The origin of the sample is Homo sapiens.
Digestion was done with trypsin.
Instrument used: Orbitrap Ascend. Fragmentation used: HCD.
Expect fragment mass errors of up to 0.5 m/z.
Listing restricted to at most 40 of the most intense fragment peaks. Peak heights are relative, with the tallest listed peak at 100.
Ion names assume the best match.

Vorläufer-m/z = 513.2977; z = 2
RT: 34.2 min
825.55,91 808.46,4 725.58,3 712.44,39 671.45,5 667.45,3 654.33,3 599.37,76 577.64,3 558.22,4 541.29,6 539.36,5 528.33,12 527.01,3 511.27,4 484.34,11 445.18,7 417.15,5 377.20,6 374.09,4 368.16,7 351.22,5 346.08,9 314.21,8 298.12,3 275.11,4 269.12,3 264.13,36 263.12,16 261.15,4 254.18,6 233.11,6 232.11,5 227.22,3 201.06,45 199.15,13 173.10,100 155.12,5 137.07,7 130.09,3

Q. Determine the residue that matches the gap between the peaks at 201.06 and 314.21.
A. The distance between the peaks is 113.15, which fits the residue mass of leucine or isoleucine (L/I), 113.08.

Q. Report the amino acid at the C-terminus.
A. K (lysine).

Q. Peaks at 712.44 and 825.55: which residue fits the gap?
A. The gap equals 113.11 and corresponds to leucine or isoleucine (L/I), which has a residue mass of 113.08.

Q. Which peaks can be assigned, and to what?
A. 173.10 a2+ | 825.55 y7+ | 599.37 y5+ | 201.06 b2+ | 712.44 y6+ | 528.33 y4+ | 314.21 b3+ | 137.07 y1-H2O+ | 368.16 y3+ | 254.18 y2+ | 351.22 y3-NH3+ | 155.12 y1+ | 511.27 y4-NH3+ | 808.46 y7-NH3+

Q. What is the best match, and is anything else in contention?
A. TVLIAC(+57.02)NVK(+8.01)
ID confidence: confident